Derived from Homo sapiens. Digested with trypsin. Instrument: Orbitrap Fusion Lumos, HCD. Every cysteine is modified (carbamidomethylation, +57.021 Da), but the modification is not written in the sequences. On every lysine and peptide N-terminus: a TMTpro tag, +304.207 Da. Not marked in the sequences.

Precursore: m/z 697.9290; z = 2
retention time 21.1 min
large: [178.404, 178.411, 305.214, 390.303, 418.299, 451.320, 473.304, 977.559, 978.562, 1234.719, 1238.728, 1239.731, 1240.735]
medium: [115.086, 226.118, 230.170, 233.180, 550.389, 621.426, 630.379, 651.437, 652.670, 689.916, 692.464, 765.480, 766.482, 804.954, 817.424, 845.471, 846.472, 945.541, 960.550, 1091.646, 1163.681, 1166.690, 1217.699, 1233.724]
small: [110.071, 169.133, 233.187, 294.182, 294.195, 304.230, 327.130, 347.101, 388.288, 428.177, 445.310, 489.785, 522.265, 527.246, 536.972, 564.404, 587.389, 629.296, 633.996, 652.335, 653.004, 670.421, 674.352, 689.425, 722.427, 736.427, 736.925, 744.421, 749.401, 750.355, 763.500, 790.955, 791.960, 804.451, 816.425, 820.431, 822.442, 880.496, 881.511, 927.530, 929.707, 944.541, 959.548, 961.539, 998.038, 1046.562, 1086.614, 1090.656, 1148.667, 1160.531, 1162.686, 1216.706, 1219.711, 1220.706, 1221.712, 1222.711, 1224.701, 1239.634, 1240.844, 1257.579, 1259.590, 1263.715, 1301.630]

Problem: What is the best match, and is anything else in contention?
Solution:
1. LPDNTVK | 99%

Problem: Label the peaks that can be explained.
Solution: 305.21 is whole tag; 327.13 is int. PDN; 390.30 is a1; 418.30 is b1; 428.18 is int. PDNT; 451.32 is y1; 527.25 is int. PDNTV; 550.39 is y2; 630.38 is b3; 651.44 is y3; 744.42 is b4; 765.48 is y4; 845.47 is b5; 944.54 is b6; 959.55 is y6-18; 977.56 is y6

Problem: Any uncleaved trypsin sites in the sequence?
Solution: None were missed.

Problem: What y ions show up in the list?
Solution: y1, y2, y3, y4 and y6.

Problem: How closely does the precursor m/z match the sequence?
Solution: Since the calculated m/z is 697.9286, the error works out to +0.6 ppm.